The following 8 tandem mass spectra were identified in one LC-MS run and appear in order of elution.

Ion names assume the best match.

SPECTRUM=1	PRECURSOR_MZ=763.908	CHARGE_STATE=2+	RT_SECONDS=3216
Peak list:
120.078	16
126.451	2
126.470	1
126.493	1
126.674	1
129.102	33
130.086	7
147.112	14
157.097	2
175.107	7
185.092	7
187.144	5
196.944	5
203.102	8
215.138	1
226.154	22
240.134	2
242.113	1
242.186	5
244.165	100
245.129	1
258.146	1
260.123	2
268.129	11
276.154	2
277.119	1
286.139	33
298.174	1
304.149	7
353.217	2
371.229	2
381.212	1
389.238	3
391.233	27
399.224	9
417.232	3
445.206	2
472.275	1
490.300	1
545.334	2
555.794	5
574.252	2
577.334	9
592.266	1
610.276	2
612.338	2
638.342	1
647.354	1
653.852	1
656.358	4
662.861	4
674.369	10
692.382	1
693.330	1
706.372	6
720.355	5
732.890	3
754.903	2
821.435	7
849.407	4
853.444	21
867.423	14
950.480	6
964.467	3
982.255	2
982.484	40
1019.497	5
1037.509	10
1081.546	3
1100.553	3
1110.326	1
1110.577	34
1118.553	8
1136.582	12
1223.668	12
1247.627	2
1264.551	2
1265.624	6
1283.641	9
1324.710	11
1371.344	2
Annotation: y_1 +K (147.112) | y_2 +P (244.165) | y_3 +F (391.233) | y_4 +V (490.300) | y_5 +S (577.334) | y_6 +E (706.372) | y_7 +F (853.444) | y_8 +E (982.484) | y_9 +K (1110.577) | y_9 2+ (555.794) | y_10 +L (1223.668) | y_10 2+ (612.338) | y_11 +T (1324.710) | y_11 2+ (662.861) | b_2 +TT (203.102) | b_3 +T (304.149) | b_4 +L (417.232) | b_5 +K (545.334) | b_6 +E (674.369) | b_7 +F (821.435) | b_8 +E (950.480) | b_9 +S (1037.509) | b_10 +V (1136.582) | b_11 +F (1283.641) | y_1-H2O (129.102) | y_1-NH3 (130.086) | y_2-H2O (226.154) | y_8-H2O (964.467) | y_11-H2O 2+ (653.852) | b_2-H2O (185.092) | b_3-H2O (286.139) | b_4-H2O (399.224) | b_6-H2O (656.358) | b_9-H2O (1019.497) | b_11-H2O (1265.624) | a_2 (175.107) | a_3 (276.154) | a_4 (389.238) | prec-H2O 2+ (754.903) | int(TL-CO) (187.144) | int(TL) (215.138) | int(KE-H2O) (240.134) | int(LK) (242.186) | int(FP) (245.129) | int(KE) (258.146) | int(EF) (277.119) | int(LKE-H2O) (353.217) | int(LKE) (371.229) | int(TLKE) (472.275) | imm. F (120.078)
Possible peptides:
- TTTLKEFESVFPK: very high

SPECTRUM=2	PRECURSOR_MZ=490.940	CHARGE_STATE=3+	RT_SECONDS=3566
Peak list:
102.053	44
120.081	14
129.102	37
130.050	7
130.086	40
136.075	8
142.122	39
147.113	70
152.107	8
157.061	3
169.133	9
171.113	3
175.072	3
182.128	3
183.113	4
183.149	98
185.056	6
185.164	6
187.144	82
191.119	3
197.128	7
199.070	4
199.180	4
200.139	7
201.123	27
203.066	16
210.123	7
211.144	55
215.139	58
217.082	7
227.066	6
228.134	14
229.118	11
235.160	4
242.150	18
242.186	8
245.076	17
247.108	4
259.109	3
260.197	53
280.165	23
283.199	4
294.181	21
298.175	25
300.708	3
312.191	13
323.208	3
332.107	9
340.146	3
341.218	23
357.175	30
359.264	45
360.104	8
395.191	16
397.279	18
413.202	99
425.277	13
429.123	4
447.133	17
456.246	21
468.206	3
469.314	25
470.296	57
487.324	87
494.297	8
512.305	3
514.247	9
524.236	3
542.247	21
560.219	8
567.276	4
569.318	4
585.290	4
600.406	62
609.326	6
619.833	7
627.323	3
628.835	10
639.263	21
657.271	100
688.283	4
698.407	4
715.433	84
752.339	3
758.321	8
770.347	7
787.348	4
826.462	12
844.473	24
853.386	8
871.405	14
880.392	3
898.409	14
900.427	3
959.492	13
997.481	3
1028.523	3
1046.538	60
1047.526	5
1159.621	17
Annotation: y_1 +K (147.113) | y_2 +L (260.197) | y_3 +V (359.264) | y_4 +Q (487.324) | y_5 +I (600.406) | y_5 2+ (300.708) | y_6 +D (715.433) | y_7 +E (844.473) | y_8 +D (959.492) | y_9 +S (1046.538) | y_10 +L (1159.621) | y_11 2+ +P (628.835) | b_2 +IT (215.139) | b_3 +P (312.191) | b_4 +L (425.277) | b_5 +S (512.305) | b_8 +DED (871.405) | y_1-H2O (129.102) | y_1-NH3 (130.086) | y_2-H2O (242.186) | y_4-H2O (469.314) | y_4-NH3 (470.296) | y_6-NH3 (698.407) | y_7-H2O (826.462) | y_9-H2O (1028.523) | y_11-H2O 2+ (619.833) | b_2-H2O (197.128) | b_3-H2O (294.181) | b_5-H2O (494.297) | b_6-H2O (609.326) | b_8-H2O (853.386) | a_2 (187.144) | a_4 (397.279) | int(SD-CO) (175.072) | int(LS-H2O) (183.113) | int(PL-CO) (183.149) | int(SD-H2O) (185.056) | int(QV-CO) (200.139) | int(LS) (201.123) | int(SD) (203.066) | int(PL) (211.144) | int(DE-CO) (217.082) | int(DE-H2O) (227.066) | int(QV) (228.134) | int(DI) (229.118) | int(IQ) (242.150) | int(DE) (245.076) | int(PLS-H2O) (280.165) | int(PLS) (298.175) | int(SDE) (332.107) | int(IQV) (341.218) | int(DIQ) (357.175) | int(DED) (360.104) | int(PLSD) (413.202) | int(SDED) (447.133) | int(DIQV) (456.246) | int(PLSDE) (542.247) | int(PLSDED) (657.271)
Possible peptides:
- ITPLSDEDIQVLK: very high

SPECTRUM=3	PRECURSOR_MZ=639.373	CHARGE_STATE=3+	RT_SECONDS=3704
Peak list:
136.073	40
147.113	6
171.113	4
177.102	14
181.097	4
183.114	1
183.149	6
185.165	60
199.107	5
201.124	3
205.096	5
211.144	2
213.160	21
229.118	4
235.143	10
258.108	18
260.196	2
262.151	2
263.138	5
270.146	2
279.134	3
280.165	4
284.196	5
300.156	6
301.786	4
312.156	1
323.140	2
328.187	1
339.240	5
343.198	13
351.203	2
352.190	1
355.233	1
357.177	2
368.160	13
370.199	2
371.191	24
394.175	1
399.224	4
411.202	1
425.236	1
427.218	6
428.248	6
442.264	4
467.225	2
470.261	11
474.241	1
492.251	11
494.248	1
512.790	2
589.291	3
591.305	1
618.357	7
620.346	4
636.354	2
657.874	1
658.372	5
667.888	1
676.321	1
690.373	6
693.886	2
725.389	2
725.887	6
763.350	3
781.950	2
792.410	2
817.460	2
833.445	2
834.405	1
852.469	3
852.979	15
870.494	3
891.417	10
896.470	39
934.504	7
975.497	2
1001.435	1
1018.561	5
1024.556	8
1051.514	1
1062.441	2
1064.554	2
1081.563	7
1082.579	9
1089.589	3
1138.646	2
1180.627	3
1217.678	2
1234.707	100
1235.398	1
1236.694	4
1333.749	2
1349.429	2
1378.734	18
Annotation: y_1 +K (147.113) | y_2 +L (260.196) | y_6 (636.354) | y_8 +PY (896.470) | y_9 +K (1024.556) | y_9 2+ (512.790) | y_11 +PI (1234.707) | y_16 2+ (852.469) | b_2 +VI (213.160) | b_3 +A (284.196) | b_4 +A (355.233) | b_5 +D (470.261) | y_11-NH3 (1217.678) | a_2 (185.165) | a_5 (442.264) | int(SL-H2O) (183.114) | int(PI-CO) (183.149) | int(SL) (201.124) | int(PI) (211.144) | int(DL) (229.118) | int(AAD) (258.108) | int(ADL) (300.156) | int(DLV) (328.187) | int(PIK) (339.240) | int(IAAD) (371.191) | int(ADLV) (399.224) | int(DLVP) (425.236) | imm. Y (136.073)
Possible peptides:
- VIAADLVPIKPYTTSSLK: very high
Likely also present: GFYVAPTVFTNVKPTM(+15.99)K, 3+, precursor 639.34. Ions: b_2 (205.096) | b_3 (368.160) | b_4 (467.225) | y_5 (620.346) | y_8 (934.504) | y_9 (1081.563) | y_12 (1378.734)

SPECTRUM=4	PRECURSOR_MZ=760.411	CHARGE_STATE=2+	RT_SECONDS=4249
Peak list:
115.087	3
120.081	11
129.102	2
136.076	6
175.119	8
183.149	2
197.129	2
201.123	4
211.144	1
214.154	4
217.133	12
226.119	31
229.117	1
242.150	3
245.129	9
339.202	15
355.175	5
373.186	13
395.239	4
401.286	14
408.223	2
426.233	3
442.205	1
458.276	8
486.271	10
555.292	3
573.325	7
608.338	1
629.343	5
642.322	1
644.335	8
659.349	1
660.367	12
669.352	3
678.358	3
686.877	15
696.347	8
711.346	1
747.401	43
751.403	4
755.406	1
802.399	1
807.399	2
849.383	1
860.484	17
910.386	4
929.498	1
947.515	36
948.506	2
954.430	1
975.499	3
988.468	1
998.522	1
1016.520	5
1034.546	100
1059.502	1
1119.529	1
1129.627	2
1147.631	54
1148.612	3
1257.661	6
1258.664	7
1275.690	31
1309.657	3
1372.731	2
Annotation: y_1 +R (175.119) | y_3 +LL (401.286) | y_6 +SGD (660.367) | y_7 +S (747.401) | y_8 +I (860.484) | y_9 +S (947.515) | y_10 +S (1034.546) | y_11 +L (1147.631) | y_12 +Q (1275.690) | y_13 +P (1372.731) | y_13 2+ (686.877) | b_2 +FP (245.129) | b_3 +Q (373.186) | b_4 +L (486.271) | b_11 (1119.529) | y_9-H2O (929.498) | y_11-H2O (1129.627) | y_12-NH3 (1258.664) | y_12-H2O 2+ (629.343) | y_13-NH3 2+ (678.358) | b_3-H2O (355.175) | b_5-H2O (555.292) | b_6-H2O (642.322) | b_7-H2O (755.406) | a_2 (217.133) | a_4 (458.276) | prec-H2O 2+ (751.403) | int(LS) (201.123) | int(QL-CO) (214.154) | int(PQ) (226.119) | int(DL) (229.117) | int(QL) (242.150) | int(PQL) (339.202) | int(PQLS) (426.233) | imm. F (120.081)
Possible peptides:
- FPQLSSISSGDLLR: very high

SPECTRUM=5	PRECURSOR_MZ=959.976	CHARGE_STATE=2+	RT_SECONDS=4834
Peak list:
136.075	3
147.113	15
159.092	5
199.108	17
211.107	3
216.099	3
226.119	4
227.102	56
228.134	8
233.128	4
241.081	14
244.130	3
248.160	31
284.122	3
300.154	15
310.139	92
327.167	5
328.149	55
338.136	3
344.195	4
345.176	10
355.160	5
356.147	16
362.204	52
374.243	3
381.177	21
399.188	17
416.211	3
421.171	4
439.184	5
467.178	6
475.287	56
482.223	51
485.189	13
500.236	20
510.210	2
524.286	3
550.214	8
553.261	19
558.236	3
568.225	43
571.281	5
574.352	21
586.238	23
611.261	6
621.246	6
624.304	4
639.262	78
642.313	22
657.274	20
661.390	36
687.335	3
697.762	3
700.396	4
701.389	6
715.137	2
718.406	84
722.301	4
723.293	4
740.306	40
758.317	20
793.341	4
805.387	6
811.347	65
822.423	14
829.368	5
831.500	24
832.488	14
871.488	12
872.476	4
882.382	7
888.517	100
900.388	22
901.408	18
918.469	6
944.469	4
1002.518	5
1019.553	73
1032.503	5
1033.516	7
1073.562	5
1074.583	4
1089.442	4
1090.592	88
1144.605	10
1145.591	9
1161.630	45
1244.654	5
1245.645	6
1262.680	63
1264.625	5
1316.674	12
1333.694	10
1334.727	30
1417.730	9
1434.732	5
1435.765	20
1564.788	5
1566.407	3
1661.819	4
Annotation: y_1 +K (147.113) | y_2 +T (248.160) | y_3 +N (362.204) | y_4 +L (475.287) | y_5 +V (574.352) | y_6 +S (661.390) | y_7 +G (718.406) | y_8 +I (831.500) | y_9 +G (888.517) | y_10 +M (1019.553) | y_11 +A (1090.592) | y_12 +A (1161.630) | y_13 +T (1262.680) | y_14 +A (1333.694) | b_3 +(+42.01)-SEP (356.147) | b_4 +E (485.189) | b_5 +T (586.238) | b_6 +A (657.274) | b_7 +T (758.317) | b_8 +A (829.368) | b_9 +A (900.388) | y_3-H2O (344.195) | y_3-NH3 (345.176) | y_7-H2O (700.396) | y_7-NH3 (701.389) | y_9-NH3 (871.488) | y_10-NH3 (1002.518) | y_11-NH3 (1073.562) | y_12-NH3 (1144.605) | y_13-H2O (1244.654) | y_13-NH3 (1245.645) | y_14-NH3 (1316.674) | y_15-NH3 (1417.730) | y_17-NH3 2+ (822.423) | b_2-H2O (241.081) | b_3-H2O (338.136) | b_4-H2O (467.178) | b_5-H2O (568.225) | b_6-H2O (639.262) | b_7-H2O (740.306) | b_8-H2O (811.347) | b_9-H2O (882.382) | a_3 (328.149) | int(EP-CO) (199.108) | int(NT) (216.099) | int(ATA-H2O) (226.119) | int(EP) (227.102) | int(LN) (228.134) | int(ATA) (244.130) | int(PETA) (399.188) | int(PETAT) (500.236)
Possible peptides:
- (+42.01)-SEPETATAAMGIGSVLNTK: very high

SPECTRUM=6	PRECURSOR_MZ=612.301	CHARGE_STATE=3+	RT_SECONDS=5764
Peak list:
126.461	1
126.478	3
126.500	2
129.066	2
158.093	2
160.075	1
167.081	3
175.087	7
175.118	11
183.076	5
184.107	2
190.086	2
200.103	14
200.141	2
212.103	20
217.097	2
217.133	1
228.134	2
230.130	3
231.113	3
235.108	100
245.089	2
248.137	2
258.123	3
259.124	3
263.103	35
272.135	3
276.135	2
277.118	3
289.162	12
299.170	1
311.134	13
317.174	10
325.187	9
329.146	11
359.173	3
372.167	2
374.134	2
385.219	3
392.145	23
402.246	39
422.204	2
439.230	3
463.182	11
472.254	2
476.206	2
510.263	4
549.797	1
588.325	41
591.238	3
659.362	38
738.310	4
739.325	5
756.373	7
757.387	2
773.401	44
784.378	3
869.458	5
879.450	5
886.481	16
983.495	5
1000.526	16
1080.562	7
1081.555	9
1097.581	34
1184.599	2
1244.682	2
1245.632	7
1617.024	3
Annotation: y_1 +R (175.118) | y_2 +N (289.162) | y_3 +L (402.246) | y_4 +W (588.325) | y_5 +A (659.362) | y_6 +N (773.401) | y_7 +L (886.481) | y_8 +N (1000.526) | y_9 +P (1097.581) | b_2 +DF (263.103) | b_3 +E (392.145) | b_4 +A (463.182) | b_5 +Q (591.238) | b_6 +F (738.310) | y_1-NH3 (158.093) | y_2-NH3 (272.135) | y_3-NH3 (385.219) | y_6-NH3 (756.373) | y_7-NH3 (869.458) | y_8-NH3 (983.495) | y_9-NH3 (1080.562) | b_2-H2O (245.089) | b_3-H2O (374.134) | a_2 (235.108) | int(PN-CO) (184.107) | int(AQ) (200.103) | int(NL-CO) (200.141) | int(PN) (212.103) | int(NL) (228.134) | int(AW-CO) (230.130) | int(QF-CO) (248.137) | int(AW) (258.123) | int(QF) (276.135) | int(FE) (277.118) | int(LNA) (299.170) | int(EAQ-H2O) (311.134) | int(PNL) (325.187) | int(EAQ) (329.146) | int(FPN) (359.173) | int(NAW) (372.167) | int(PNLN) (439.230) | int(FPNL) (472.254) | int(PNLNA) (510.263)
Possible peptides:
- DFEAQFPNLNAWLNR: very high

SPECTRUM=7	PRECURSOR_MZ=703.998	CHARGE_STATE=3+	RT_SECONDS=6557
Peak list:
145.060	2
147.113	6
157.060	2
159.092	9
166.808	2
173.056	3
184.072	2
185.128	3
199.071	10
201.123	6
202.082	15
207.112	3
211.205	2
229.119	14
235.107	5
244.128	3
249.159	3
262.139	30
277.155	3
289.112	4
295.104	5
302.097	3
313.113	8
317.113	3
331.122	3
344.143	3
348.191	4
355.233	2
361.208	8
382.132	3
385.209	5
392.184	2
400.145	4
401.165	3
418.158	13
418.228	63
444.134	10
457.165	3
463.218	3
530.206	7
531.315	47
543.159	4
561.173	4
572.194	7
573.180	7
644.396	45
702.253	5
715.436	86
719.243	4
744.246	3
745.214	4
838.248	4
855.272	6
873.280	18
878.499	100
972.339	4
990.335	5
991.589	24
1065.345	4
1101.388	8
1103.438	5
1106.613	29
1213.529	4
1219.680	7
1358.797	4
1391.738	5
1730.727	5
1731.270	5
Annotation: y_1 +K (147.113) | y_2 +D (262.139) | y_3 +V (361.208) | y_4 +G (418.228) | y_5 +L (531.315) | y_6 +L (644.396) | y_7 +A (715.436) | y_8 +Y (878.499) | y_9 +L (991.589) | y_10 +D (1106.613) | y_11 +L (1219.680) | y_13 +GD (1391.738) | b_3 +(+42.01)-SSN (331.122) | b_4 +S (418.158) | b_7 +GDE (719.243) | y_2-H2O (244.128) | b_2-H2O (199.071) | b_3-H2O (313.113) | b_4-H2O (400.145) | b_5-H2O (457.165) | b_6-H2O (572.194) | b_6-NH3 (573.180) | b_9-H2O (873.280) | b_11-H2O (1101.388) | int(SG) (145.060) | int(GD) (173.056) | int(SN-H2O) (184.072) | int(AL) (185.128) | int(DL-CO) (201.123) | int(SN) (202.082) | int(YA-CO) (207.112) | int(DL) (229.119) | int(YA) (235.107) | int(LY-CO) (249.159) | int(LY) (277.155) | int(SNS) (289.112) | int(GDE) (302.097) | int(DLD) (344.143) | int(LYA) (348.191) | int(ALLG) (355.233) | int(LGVD) (385.209) | int(DLY) (392.184) | int(GDLD) (401.165) | int(DLYA) (463.218)
Possible peptides:
- (+42.01)-SSNSGDEGDLDLYALLGVDK: very high

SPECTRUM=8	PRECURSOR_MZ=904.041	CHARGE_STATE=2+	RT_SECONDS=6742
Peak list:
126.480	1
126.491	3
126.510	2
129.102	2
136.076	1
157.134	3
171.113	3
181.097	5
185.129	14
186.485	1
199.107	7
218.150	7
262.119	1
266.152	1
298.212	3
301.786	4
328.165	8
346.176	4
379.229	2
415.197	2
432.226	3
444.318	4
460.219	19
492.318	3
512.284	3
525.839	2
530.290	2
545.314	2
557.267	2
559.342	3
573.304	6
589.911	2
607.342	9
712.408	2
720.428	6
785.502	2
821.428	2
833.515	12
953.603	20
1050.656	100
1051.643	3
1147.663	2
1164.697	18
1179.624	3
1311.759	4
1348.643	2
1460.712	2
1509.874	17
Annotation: y_2 +AK (218.150) | y_4 +LI (444.318) | y_5 +D (559.342) | y_9 (953.603) | y_10 +P (1050.656) | y_11 +N (1164.697) | y_12 +F (1311.759) | y_14 +PT (1509.874) | b_2 +IA (185.129) | b_3 +L (298.212) | y_1-H2O (129.102) | y_11-NH3 (1147.663) | a_2 (157.134) | int(PT-CO) (171.113) | int(PT-H2O) (181.097) | int(PT) (199.107) | int(FN) (262.119) | int(PPA) (266.152) | int(PTF-H2O) (328.165) | int(PTF) (346.176) | int(PTFN) (460.219) | int(PPALI) (492.318) | int(PPALID) (607.342)
Possible peptides:
- IALPTFNPPALIDLIAK: very high

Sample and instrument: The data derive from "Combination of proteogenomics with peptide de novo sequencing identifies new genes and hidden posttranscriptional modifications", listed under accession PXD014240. Sample origin: Sordaria macrospora. Experimental condition: strain: R19027 (wild type); genotype: wild type; genome: PRJNA391581; material: mycelium; time: 7 days; medium: BMM liquid medium; method: trypsin digestion, pH 8. Enzymatic digestion was performed using trypsin.